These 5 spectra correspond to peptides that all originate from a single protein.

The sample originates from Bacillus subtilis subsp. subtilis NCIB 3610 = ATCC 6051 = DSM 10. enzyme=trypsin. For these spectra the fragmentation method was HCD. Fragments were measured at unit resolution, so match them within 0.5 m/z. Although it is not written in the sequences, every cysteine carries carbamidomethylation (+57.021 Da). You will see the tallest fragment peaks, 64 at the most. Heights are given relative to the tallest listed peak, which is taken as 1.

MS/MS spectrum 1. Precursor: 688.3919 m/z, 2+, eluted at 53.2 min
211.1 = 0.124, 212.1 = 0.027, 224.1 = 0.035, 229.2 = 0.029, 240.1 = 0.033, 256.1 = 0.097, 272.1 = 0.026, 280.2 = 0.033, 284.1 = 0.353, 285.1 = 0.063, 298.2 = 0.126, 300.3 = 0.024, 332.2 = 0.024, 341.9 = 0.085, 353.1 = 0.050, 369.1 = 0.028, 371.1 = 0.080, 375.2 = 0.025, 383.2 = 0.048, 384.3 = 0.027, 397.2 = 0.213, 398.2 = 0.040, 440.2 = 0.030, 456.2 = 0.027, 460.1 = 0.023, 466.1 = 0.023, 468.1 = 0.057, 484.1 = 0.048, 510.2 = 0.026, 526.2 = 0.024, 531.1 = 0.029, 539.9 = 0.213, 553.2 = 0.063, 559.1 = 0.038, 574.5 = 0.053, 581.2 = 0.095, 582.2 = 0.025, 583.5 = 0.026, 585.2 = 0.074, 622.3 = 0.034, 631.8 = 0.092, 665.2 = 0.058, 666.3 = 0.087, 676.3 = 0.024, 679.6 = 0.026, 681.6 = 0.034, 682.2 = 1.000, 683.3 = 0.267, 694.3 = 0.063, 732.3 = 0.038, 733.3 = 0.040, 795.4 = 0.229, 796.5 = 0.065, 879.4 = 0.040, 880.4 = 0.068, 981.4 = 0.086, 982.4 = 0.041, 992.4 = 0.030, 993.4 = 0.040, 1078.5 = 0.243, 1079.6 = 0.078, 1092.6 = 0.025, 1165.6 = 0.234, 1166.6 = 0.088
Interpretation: LPSPWLPPLAER
Estimated probability: 99%
Annotation: b2 (211.1), b3-H2O (280.2), b3 (298.2), y6^2 (341.9), y3 (375.2), y9^2 (539.9), a5 (553.2), b5 (581.2), b5+i (582.2), y5 (585.2), y11^2 (631.8), y6-NH3 (665.2), a6 (666.3), b6-H2O (676.3), y6 (682.2), y6+i (683.3), b6 (694.3), y7 (795.4), y7+i (796.5), y8 (981.4), y8+i (982.4), y9 (1078.5), y9+i (1079.6), y10 (1165.6), y10+i (1166.6)

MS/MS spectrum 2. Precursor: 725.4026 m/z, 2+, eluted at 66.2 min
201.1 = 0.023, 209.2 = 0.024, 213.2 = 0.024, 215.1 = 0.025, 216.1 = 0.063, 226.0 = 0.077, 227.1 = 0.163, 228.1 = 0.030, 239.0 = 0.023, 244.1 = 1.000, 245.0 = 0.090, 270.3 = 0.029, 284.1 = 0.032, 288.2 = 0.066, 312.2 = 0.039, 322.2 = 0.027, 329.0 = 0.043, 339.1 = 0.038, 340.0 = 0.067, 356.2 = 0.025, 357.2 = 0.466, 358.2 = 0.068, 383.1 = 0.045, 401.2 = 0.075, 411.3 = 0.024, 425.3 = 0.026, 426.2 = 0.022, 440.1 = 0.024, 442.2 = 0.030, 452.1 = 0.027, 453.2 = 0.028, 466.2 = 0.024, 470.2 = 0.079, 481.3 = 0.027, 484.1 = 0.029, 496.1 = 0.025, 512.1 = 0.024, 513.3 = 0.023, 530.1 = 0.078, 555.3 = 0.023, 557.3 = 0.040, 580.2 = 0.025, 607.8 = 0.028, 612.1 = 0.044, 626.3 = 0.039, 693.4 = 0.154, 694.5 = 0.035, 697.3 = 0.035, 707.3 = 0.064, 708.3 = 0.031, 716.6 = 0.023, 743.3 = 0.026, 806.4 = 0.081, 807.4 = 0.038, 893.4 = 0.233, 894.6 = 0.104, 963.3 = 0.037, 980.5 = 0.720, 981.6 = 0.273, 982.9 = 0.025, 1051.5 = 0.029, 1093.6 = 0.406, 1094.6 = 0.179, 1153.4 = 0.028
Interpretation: DQLLSSLYELIR
Estimated probability: 99%
Annotation: a2 (216.1), b2-H2O (226.0), b2-NH3 (227.1), b2 (244.1), y2 (288.2), a3 (329.0), b3-H2O (339.1), b3-NH3 (340.0), b3 (357.2), b3+i (358.2), y3 (401.2), a4 (442.2), b4-H2O (452.1), b4-NH3 (453.2), b4 (470.2), b5 (557.3), b6-H2O (626.3), y5 (693.4), y5+i (694.5), y6 (806.4), y6+i (807.4), y7 (893.4), y7+i (894.6), y8 (980.5), y8+i (981.6), y9 (1093.6), y9+i (1094.6)

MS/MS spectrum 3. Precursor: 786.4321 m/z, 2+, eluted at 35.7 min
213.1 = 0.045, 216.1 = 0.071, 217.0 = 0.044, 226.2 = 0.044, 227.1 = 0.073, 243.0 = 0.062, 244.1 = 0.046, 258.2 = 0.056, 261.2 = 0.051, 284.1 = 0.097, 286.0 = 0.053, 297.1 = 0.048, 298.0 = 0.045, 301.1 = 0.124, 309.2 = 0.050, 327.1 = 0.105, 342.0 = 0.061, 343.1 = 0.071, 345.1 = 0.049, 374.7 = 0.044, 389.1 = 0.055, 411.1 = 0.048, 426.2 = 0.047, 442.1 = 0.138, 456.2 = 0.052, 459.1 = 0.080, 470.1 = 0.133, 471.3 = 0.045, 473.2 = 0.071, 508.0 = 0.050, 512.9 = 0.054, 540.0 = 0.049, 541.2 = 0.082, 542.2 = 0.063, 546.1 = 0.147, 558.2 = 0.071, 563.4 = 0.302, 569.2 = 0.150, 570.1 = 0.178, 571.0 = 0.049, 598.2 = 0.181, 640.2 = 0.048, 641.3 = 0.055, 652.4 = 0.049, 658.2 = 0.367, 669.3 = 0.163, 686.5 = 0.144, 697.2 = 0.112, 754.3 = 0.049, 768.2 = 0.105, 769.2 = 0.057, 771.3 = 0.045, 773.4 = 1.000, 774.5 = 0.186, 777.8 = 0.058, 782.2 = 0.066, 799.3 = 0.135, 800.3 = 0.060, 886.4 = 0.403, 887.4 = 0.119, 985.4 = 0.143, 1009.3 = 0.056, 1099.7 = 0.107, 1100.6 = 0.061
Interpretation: KSEQNVIPLPYQR
Estimated probability: 99%
Annotation: b2 (216.1), b3-H2O (327.1), b3 (345.1), b4-NH3 (456.2), b4 (473.2), y4-NH3 (546.1), y4 (563.4), b5-H2O (569.2), b5-NH3 (570.1), b5-NH3+i (571.0), y5-H2O (658.2), b6-NH3 (669.3), b6 (686.5), y6 (773.4), y6+i (774.5), b7 (799.3), b7+i (800.3), y7 (886.4), y7+i (887.4), y8 (985.4), y9 (1099.7), y9+i (1100.6)

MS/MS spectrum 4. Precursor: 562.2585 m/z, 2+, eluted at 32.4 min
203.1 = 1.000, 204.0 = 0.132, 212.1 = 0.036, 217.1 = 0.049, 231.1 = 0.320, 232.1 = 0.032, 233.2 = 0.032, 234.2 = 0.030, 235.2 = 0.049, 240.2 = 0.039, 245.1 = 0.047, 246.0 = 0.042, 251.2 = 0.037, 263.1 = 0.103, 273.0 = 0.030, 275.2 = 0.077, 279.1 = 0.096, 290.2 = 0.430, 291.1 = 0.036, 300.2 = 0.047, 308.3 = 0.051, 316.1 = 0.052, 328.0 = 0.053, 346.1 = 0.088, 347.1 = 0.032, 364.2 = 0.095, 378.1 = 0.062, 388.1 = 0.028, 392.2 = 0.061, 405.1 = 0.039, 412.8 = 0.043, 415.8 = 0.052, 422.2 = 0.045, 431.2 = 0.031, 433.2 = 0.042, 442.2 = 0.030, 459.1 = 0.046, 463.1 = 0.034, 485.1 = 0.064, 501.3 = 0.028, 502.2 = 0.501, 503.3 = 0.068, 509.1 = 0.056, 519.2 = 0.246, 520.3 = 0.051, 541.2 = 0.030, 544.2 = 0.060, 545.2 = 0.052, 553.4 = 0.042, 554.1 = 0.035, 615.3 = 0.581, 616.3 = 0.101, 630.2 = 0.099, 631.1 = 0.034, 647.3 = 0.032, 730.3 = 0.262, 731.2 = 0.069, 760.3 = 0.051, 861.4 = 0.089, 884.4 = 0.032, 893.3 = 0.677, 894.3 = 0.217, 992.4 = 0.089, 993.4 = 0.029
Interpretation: MVYDLPDDR
Estimated probability: 99%
Annotation: a2 (203.1), b2 (231.1), y2 (290.2), y3-NH3 (388.1), y3 (405.1), y4-NH3 (485.1), y4 (502.2), y4+i (503.3), b4 (509.1), y5 (615.3), y5+i (616.3), y6 (730.3), y6+i (731.2), y7 (893.3), y7+i (894.3), y8 (992.4), y8+i (993.4)

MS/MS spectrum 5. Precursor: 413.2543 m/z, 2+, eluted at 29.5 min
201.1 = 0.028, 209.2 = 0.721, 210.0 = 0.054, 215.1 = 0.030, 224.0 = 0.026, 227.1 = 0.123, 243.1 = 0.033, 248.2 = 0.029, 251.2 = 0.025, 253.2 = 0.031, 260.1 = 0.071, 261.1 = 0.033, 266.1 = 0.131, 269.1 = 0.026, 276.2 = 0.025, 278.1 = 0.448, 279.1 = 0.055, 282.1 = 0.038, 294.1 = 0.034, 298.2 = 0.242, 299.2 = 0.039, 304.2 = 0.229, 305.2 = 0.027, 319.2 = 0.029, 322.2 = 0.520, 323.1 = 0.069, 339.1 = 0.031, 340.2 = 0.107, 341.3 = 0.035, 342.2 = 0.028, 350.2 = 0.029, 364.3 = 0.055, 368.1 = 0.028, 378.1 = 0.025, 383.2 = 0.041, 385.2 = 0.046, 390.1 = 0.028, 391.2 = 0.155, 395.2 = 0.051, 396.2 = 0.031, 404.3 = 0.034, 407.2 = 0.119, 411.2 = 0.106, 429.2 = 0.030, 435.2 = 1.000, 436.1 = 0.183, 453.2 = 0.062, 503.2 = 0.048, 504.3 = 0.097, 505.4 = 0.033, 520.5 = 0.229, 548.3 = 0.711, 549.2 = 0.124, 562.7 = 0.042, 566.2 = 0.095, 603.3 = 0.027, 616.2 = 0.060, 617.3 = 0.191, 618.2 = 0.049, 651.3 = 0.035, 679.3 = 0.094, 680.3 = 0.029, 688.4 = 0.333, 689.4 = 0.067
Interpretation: HAILLMK
Estimated probability: 99%
Annotation: b2 (209.2), y2-H2O (260.1), y2 (278.1), a3 (294.1), b3-H2O (304.2), b3 (322.2), b6^2 (340.2), y3 (391.2), a4 (407.2), b4 (435.2), b4+i (436.1), y4 (504.3), y4+i (505.4), b5 (548.3), b5+i (549.2), y5 (617.3), y5+i (618.2), b6 (679.3), b6+i (680.3), y6 (688.4), y6+i (689.4)

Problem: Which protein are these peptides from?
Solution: ESX secretion system protein YukB (yukB, C0SPA7).

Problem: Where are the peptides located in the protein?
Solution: MVYDLPDDR (221-229), DQLLSSLYELIR (491-502), LPSPWLPPLAER (955-966), HAILLMK (1442-1448), KSEQNVIPLPYQR (1449-1461).

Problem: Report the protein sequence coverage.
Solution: Coverage by residue: 53 of 1495 (4%).